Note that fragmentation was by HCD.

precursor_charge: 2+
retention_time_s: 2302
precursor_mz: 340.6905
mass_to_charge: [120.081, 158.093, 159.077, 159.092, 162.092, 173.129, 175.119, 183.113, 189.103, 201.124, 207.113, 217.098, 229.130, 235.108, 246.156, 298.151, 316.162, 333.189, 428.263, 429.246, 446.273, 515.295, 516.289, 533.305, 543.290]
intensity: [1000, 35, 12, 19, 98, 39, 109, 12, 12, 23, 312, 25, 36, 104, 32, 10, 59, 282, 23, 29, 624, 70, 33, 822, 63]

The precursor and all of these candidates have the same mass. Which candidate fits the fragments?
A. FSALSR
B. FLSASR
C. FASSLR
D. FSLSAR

Candidate D.

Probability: 0.99
Peak identities: F immonium 120.081, y1-NH3 158.093, int. SA 159.077, int. SL-CO 173.129, y1 175.119, int. SL-H2O 183.113, int. SL 201.124, a2 207.113, b2-H2O 217.098, y2-NH3 229.130, b2 235.108, y2 246.156, y3-NH3 316.162, y3 333.189, y4-H2O 428.263, y4-NH3 429.246, y4 446.273, y5-H2O 515.295, y5 533.305